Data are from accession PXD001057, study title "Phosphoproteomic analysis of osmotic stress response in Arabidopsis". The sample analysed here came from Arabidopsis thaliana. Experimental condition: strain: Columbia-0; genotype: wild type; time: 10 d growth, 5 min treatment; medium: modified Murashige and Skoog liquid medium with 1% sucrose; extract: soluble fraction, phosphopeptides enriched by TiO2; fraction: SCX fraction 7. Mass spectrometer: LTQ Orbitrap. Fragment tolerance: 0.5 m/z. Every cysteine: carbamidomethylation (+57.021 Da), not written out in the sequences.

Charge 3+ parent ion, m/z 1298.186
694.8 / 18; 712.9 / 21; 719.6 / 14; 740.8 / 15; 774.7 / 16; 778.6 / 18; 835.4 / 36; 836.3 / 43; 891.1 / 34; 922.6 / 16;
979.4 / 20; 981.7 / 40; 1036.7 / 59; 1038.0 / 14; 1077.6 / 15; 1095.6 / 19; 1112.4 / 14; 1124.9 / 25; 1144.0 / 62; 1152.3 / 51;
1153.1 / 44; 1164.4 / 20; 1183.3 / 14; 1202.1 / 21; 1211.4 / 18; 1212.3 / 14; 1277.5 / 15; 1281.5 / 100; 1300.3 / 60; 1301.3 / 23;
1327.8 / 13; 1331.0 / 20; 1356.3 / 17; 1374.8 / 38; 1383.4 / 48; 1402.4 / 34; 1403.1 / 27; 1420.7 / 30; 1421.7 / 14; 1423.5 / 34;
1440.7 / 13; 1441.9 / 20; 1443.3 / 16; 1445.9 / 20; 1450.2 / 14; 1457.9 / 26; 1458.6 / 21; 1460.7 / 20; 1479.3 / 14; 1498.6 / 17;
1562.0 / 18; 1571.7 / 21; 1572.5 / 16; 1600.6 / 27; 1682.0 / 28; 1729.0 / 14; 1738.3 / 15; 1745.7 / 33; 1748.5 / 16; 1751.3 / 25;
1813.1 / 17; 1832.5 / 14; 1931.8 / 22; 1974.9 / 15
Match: not identified
Measured neutral mass: 3891.536 Da